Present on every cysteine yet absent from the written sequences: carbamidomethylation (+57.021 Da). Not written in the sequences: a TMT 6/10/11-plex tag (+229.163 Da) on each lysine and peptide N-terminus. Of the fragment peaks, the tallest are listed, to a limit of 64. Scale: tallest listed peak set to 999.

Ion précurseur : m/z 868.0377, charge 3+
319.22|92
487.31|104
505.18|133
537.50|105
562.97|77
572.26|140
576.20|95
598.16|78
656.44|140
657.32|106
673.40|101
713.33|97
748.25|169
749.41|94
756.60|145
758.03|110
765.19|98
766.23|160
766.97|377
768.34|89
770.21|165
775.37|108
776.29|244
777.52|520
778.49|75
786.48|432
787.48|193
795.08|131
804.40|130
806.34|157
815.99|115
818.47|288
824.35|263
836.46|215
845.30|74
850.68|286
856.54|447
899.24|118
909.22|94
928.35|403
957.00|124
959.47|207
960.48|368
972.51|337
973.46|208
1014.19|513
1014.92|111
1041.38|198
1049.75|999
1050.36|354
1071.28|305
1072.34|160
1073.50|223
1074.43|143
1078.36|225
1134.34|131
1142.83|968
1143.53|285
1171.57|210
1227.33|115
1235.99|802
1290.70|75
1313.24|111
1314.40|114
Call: DNLTLWTSENQGDEGDAGEGEN + a sodium ion in place of a proton (+21.982 Da) (site open) 0.90
From protein: 14-3-3 protein beta/alpha (YWHAB, P31946) | Precursor neutral mass: 2601.091 Da
Annotation: y3 319.22, y5 505.18, b3 572.26, y6 576.20, b4 673.40, y8 748.25, y8 13C 749.41, b11^2 766.23, b5-H2O 768.34, b5 786.48, b5 13C 787.48, b12^2 795.08, y9 899.24, b14^2 928.35, b6 972.51, b6 13C 973.46, y10 1014.19, b17^2 1049.75, y11 1071.28, y11 13C 1072.34, b7 1073.50, b7 13C 1074.43, b19^2 1142.83, b8-NH3 1143.53, b21^2 1235.99, y13 1313.24, y13 13C 1314.40

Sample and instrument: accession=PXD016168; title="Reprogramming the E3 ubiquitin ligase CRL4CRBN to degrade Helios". The biological source of the sample is Homo sapiens. The sample: run type: fraction series; strain: Jurkat; material: cells; health: T-cell acute lymphoblastic leukemia cell line; time: 4 hours; tmt channels: vehicle (DMSO) x3, ALV1 1 µM, ALV2 1 µM; fraction: 4. Peptides were generated by digestion with trypsin. The fragmentation method was CID, and the measurements were made on Orbitrap Fusion Lumos. Fragment tolerance: 0.5 m/z.